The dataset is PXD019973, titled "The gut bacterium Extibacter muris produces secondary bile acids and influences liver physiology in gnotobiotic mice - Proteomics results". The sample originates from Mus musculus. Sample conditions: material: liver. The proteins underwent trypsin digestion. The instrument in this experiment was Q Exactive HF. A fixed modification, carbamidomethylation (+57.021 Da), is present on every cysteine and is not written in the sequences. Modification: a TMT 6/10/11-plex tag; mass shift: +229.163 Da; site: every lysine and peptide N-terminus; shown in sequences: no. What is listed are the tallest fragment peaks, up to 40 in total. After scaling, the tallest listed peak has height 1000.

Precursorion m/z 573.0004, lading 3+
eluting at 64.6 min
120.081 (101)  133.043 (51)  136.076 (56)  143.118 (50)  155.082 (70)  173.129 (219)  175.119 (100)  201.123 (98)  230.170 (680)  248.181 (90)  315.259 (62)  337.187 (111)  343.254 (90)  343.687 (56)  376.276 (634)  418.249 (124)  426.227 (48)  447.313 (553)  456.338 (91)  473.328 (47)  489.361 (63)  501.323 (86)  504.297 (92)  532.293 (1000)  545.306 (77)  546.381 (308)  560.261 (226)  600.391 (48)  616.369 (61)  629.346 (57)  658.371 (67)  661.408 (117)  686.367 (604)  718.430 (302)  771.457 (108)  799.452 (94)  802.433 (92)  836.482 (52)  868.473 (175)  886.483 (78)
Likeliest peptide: STNPGISIGDVAK 0.99
PTMs: only the fixed ones | Precursor error: -1.7 ppm | Matched intensity: 76% | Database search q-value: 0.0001 | Protein match: High mobility group protein B3 (Hmgb3, O54879) | Location: 113-125 | Organism: Mus musculus | Residues whose order the peaks leave open: S1-T2
Annotated peaks: 155.082 = internal PG; 173.129 = internal IS-CO; 201.123 = internal IS; 230.170 = whole tag; 376.276 = y1; 418.249 = b2; 447.313 = y2; 504.297 = a3; 532.293 = b3; 546.381 = y3; 629.346 = b4; 658.371 = a5; 661.408 = y4; 686.367 = b5; 718.430 = y5; 771.457 = a6; 799.452 = b6; 868.473 = b7-H2O; 886.483 = b7